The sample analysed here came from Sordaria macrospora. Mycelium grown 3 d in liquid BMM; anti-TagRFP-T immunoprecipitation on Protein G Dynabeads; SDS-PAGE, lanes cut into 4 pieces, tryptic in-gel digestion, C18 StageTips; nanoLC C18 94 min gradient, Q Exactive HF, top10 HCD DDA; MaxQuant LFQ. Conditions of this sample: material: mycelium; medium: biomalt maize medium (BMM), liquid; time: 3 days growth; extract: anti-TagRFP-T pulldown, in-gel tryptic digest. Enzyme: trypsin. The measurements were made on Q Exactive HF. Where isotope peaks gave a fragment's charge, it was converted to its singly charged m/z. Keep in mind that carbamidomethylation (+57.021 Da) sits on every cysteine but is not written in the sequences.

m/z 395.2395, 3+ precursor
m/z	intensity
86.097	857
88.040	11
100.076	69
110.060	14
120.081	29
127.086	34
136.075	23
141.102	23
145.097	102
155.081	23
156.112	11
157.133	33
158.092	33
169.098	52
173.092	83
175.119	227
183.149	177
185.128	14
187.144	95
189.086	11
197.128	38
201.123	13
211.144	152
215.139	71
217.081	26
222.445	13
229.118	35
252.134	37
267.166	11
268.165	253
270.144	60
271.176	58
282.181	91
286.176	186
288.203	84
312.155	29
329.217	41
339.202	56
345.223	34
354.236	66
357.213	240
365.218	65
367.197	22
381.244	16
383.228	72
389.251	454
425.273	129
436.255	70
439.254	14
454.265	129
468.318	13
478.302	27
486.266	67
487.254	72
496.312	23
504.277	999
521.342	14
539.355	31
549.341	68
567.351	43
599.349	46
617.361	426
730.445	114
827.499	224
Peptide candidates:
#1 ATLAPLIDTIR: 0.99
Modified residues: none | Elemental formula: C53H94N14O16 | Calculated monoisotopic mass: 1182.6972 Da | Precursor error: -0.5 ppm | Intensity explained: 89% | Backbone bonds with an ion: 9 of 10 | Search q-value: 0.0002 | Source protein: Elongation factor 3 (SMACR_03040, A0A8S8ZNZ7) | Position in protein: 134-144
Identified fragments:
- y1, 175.119
- y2, 288.203
- y3, 389.251
- y4, 504.277
- y5, 617.361
- y6, 730.445
- y7, 827.499
- b2, 173.092
- b3, 286.176
- b4, 357.213
- b5, 454.265
- b6, 567.351
- y1-NH3, 158.092
- y2-NH3, 271.176
- y4-H2O, 486.266
- y4-NH3, 487.254
- y5-H2O, 599.349
- b2-H2O, 155.081
- b3-H2O, 268.165
- b4-H2O, 339.202
- b5-H2O, 436.255
- b6-H2O, 549.341
- a2, 145.097
- a4, 329.217
- a6, 539.355
- int AP-CO, 141.102
- int LA-CO, 157.133
- int AP, 169.098
- int PL-CO, 183.149
- int LA, 185.128
- int TL-CO, 187.144
- int DT-CO, 189.086
- int TL-H2O, 197.128
- int ID-CO, 201.123
- int PL, 211.144
- int TL, 215.139
- int DT, 217.081
- int ID, 229.118
- int LAP, 282.181
- int TLAP, 383.228
- int PLID, 439.254
- immonium L/I, 86.097
- immonium D, 88.040